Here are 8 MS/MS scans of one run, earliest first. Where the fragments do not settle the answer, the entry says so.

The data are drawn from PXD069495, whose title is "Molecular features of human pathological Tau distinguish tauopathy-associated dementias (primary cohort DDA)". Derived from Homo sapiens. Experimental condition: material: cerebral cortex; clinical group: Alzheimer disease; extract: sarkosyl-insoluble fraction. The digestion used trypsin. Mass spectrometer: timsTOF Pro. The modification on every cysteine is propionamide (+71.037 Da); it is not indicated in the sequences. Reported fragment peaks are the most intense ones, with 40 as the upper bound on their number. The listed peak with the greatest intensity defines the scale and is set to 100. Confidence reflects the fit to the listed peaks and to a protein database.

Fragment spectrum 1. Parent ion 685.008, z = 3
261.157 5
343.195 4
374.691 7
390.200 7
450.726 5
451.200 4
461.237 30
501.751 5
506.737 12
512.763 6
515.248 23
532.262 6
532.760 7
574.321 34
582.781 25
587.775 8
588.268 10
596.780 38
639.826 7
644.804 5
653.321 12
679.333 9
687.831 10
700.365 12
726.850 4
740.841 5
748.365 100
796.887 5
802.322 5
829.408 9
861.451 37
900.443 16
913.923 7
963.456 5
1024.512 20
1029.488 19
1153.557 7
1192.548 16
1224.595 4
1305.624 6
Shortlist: {"KVDKNDEAEYICIAENK": "99%"}
Molecular formula: C87H141N23O32S; Monoisotopic mass: 2051.9834 Da; Backbone bonds with an ion: 11 of 16; From protein: Neural cell adhesion molecule 1 (NCAM1, P13591); Position in protein: 276-292
Annotated peaks: y6 = 748.365; b10++ = 596.780; y7 = 861.451; y5 = 574.321; y4 = 461.237; b9++ = 515.248; y8 = 1024.512; b9 = 1029.488; b10 = 1192.548; b8 = 900.443; b11++ = 653.321; b6 = 700.365; b9-NH3++ = 506.737; b10-NH3++ = 588.268; b7 = 829.408; prec-NH3+++ = 679.333; b10-H2O++ = 587.775; y3 = 390.200; y9 = 1153.557; y6++ = 374.691; b11 = 1305.624; y8++ = 512.763; b8++ = 450.726; y2 = 261.157; b11-NH3++ = 644.804; b13++ = 796.887; y10 = 1224.595; internal-YIC = 451.200; b3 = 343.195

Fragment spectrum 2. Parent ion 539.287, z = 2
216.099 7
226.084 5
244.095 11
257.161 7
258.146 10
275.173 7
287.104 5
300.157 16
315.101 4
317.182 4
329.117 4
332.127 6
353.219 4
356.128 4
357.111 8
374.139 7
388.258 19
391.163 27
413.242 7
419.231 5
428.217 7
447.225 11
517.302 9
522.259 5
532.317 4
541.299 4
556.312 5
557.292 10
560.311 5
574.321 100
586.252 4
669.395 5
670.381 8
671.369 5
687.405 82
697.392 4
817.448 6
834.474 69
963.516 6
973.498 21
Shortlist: {"NEFLGELQK": "99%"}
Molecular formula: C48H76N12O16; Monoisotopic mass: 1076.5502 Da; Backbone bonds with an ion: 7 of 8
Annotated peaks: y5 = 574.321; y6 = 687.405; y7 = 834.474; b3 = 391.163; y3 = 388.258; internal-LGE = 300.157; internal-EFLG = 447.225; b2 = 244.095; y2-NH3 = 258.146; y5-NH3 = 557.292; y4 = 517.302; y6-NH3 = 670.381; internal-LGEL = 413.242; a2 = 216.099; y2 = 275.173; internal-GELQ = 428.217; y2-H2O = 257.161; b3-NH3 = 374.139; y8 = 963.516; y7-NH3 = 817.448; b2-H2O = 226.084; y5-H2O = 556.312; y6-H2O = 669.395

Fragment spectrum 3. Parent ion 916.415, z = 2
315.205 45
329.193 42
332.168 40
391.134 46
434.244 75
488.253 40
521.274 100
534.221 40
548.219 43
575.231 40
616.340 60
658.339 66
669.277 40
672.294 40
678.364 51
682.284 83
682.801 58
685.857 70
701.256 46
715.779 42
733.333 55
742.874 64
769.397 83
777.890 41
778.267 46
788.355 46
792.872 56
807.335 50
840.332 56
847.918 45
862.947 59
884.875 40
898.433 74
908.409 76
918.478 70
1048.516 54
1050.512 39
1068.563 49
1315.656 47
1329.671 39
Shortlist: {"VGSDMTSQQEFTSCLK": "90%"}
Molecular formula: C75H122N20O29S2; Monoisotopic mass: 1830.8128 Da; Backbone bonds with an ion: 4 of 15; From protein: Peroxisomal biogenesis factor 19 (PEX19, P40855); Position in protein: 115-130
Annotated peaks: y4 = 521.274; y6 = 769.397; y3 = 434.244; y7 = 898.433

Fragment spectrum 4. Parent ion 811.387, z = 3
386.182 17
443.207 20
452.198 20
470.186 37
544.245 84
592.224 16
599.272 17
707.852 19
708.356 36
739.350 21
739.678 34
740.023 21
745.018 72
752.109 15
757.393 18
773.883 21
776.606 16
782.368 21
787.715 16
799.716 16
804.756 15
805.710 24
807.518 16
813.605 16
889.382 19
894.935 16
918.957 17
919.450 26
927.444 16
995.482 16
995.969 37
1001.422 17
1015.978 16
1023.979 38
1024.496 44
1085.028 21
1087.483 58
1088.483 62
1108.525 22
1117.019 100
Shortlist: {"AQWGSNM[Oxidation]QVTLIPTHDSEVM[Oxidation]R": "90%"}
Molecular formula: C102H162N30O35S2; Monoisotopic mass: 2431.1260 Da; Backbone bonds with an ion: 8 of 20; From protein: Microtubule-associated protein 1B (MAP1B, P46821); Position in protein: 2410-2430
Annotated peaks: y19++ = 1117.019; y9++ = 544.245; y19+++ = 745.018; y9 isotope = 1088.483; y9 = 1087.483; y18++ = 1023.979; prec-NH3+++ = 805.710; y19-CH4SO++ = 1085.028; b4 = 443.207; y7 = 889.382; y12++ = 707.852; y13++ = 757.393; b3 = 386.182; b9-NH3 = 1001.422; y15++ = 894.935

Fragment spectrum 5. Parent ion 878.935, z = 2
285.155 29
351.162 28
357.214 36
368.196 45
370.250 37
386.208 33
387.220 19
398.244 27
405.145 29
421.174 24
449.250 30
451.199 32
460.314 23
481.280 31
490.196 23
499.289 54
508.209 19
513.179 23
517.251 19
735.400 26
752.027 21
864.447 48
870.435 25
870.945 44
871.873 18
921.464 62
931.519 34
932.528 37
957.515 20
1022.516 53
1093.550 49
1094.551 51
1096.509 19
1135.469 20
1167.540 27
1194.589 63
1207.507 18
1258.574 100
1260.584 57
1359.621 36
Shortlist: {"IGNITPADAGTYYCVK": "60%"}
Annotated peaks: y11 = 1258.574; b5 = 499.289; y12 = 1359.621; b5-H2O = 481.280; b3 = 285.155; b4 = 398.244

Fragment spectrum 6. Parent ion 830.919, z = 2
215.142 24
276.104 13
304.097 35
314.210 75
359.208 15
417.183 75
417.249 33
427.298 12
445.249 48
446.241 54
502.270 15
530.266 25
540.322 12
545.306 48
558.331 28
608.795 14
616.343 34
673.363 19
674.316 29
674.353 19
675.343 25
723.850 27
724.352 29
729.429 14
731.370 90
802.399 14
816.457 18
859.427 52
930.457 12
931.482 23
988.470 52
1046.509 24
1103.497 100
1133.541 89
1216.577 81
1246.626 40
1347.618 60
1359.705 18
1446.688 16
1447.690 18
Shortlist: {"TLVMLDEQGEQLER": "99%"}
Molecular formula: C69H117N19O26S; Monoisotopic mass: 1659.8138 Da; Backbone bonds with an ion: 10 of 13; From protein: Synaptosomal-associated protein 25 (SNAP25, P60880); Position in protein: 46-59
Annotated peaks: y9 = 1103.497; y6 = 731.370; y10 = 1216.577; b3 = 314.210; y11 = 1347.618; y8 = 988.470; y7 = 859.427; b4 = 445.249; y4 = 545.306; y3 = 417.249; y11++ = 674.316; y12++ isotope = 724.352; b5 = 558.331; y12++ = 723.850; b2 = 215.142; y5 = 674.353; b6 = 673.363; y12 isotope = 1447.690; y12 = 1446.688; b7 = 802.399; y10++ = 608.795; b8 = 930.457; b5-H2O = 540.322
Probably mixed in: CELLSDDSLAVSSPR (2+), giving b2 = 304.097; b3 = 417.183; b4 = 530.266; y6 = 616.343; y7 = 729.429; y8 = 816.457; y9 = 931.482; y10 = 1046.509; y11 = 1133.541; y12 = 1246.626

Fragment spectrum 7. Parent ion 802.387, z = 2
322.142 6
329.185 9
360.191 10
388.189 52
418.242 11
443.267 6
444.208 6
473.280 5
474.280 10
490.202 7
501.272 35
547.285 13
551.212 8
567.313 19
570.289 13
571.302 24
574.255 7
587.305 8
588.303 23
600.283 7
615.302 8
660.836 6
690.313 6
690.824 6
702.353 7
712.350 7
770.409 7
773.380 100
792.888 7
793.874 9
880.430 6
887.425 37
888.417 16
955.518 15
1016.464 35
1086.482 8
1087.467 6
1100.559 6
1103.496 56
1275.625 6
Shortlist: {"[Gln->pyro-Glu]-QIYLSENPEETAAR": "99%"}
Molecular formula: C69H106N18O26; Monoisotopic mass: 1602.7526 Da; Backbone bonds with an ion: 7 of 13; From protein: DCC-interacting protein 13-alpha (APPL1, Q9UKG1); Position in protein: 376-389
Annotated peaks: y7 = 773.380; y10 = 1103.496; b3 = 388.189; y8 = 887.425; b4 = 501.272; y9 = 1016.464; b5 = 588.303; y5 = 547.285; b5-H2O = 570.289; y4 = 418.242; a3 = 360.191; prec-NH3++ = 793.874; y10-NH3 = 1086.482; y11-NH3++ = 600.283; internal-LSEN = 444.208; a4 = 473.280

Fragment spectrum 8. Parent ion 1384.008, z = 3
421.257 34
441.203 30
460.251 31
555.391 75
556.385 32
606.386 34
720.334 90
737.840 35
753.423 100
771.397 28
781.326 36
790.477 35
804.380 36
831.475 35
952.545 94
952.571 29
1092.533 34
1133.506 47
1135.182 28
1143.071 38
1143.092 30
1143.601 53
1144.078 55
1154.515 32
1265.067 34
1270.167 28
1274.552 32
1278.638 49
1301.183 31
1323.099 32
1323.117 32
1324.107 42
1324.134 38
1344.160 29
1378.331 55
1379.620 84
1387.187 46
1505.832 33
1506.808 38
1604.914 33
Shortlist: {"DIWFGTPEGEFVSMGVISDGNSYGVPDDLLYSFPVVIK": "60%"}
Annotated peaks: y13++ = 753.423; y8 = 952.545; b6 = 720.334; y5 = 555.391; prec-NH3+++ = 1378.331; y21++ = 1143.071; y15++ = 831.475; y14 = 1604.914; y13 = 1505.832; internal-PDDL = 441.203